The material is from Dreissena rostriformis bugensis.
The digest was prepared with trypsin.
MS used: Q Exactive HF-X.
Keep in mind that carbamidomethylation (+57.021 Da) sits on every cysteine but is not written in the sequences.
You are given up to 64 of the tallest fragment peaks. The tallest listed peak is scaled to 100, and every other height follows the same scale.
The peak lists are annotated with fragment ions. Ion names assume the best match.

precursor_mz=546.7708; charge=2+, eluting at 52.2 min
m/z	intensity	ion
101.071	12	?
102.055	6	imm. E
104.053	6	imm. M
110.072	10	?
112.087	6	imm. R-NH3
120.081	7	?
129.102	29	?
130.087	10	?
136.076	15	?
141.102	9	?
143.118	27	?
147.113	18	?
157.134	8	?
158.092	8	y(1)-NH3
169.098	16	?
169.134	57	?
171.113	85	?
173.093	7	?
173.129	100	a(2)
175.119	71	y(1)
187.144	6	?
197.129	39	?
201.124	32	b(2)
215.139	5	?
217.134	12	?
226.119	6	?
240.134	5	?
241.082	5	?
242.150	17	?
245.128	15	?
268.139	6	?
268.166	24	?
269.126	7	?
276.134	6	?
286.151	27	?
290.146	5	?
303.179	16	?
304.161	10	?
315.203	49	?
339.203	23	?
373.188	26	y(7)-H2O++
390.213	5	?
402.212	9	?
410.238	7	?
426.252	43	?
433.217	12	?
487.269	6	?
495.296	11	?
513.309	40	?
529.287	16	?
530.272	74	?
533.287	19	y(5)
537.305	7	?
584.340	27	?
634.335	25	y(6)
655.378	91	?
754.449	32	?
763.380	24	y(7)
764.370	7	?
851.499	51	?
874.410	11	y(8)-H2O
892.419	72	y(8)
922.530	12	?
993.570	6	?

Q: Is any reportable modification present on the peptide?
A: No, none.

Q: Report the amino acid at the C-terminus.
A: Residue: arginine (R).

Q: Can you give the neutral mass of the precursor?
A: M = (m/z − 1.00728) × 2 = 1091.527 Da.

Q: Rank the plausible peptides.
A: TVEETGGIMR
Assignment confidence: 0.99

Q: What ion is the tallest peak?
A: The annotation at m/z 173.129 is a(2), which stands for the first 2 residues (TV), charge 1+, minus CO.

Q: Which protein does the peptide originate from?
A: Coiled-coil domain-containing protein 22 homolog (DPMN_115673, A0A9D4KMD1, Dreissena polymorpha), residues 879 to 888 (other genes whose proteins hold it: 1).

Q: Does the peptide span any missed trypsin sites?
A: It has none.

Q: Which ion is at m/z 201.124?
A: mz=201.124; ion=b(2); description=the first 2 residues (TV), charge 1+